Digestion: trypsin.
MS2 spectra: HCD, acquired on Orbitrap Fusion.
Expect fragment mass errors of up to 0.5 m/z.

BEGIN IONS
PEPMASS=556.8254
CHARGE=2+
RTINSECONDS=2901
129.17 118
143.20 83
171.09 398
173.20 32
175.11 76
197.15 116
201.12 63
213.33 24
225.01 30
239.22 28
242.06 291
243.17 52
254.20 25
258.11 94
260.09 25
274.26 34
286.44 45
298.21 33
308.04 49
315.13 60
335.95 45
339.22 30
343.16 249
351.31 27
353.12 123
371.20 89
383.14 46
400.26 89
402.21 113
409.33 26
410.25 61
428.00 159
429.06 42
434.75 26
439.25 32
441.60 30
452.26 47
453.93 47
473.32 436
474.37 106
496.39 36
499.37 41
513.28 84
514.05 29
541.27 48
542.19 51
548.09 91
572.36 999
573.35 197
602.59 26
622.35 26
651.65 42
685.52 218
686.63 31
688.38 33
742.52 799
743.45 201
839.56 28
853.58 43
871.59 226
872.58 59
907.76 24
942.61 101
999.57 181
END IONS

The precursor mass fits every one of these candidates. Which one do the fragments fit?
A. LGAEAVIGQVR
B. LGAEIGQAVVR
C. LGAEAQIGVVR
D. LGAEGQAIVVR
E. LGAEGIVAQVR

LGAEGIVAQVR, option E. The number of matched b and y ions is 15 for A, 14 for B, 11 for C, 13 for D and 18 for E.

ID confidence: 99%
What each peak is: 143.20 [a2]; 171.09 [b2]; 175.11 [y1]; 242.06 [b3]; 274.26 [y2]; 343.16 [a4]; 353.12 [b4-H2O]; 371.20 [b4]; 400.26 [a5]; 402.21 [y3]; 410.25 [b5-H2O]; 473.32 [y4]; 474.37 [y4 13C]; 513.28 [a6]; 541.27 [b6]; 548.09 [prec-H2O++]; 572.36 [y5]; 573.35 [y5 13C]; 622.35 [b7-H2O]; 685.52 [y6]; 686.63 [y6 13C]; 742.52 [y7]; 743.45 [y7 13C]; 839.56 [b9]; 853.58 [y8-H2O]; 871.59 [y8]; 872.58 [y8 13C]; 942.61 [y9]; 999.57 [y10]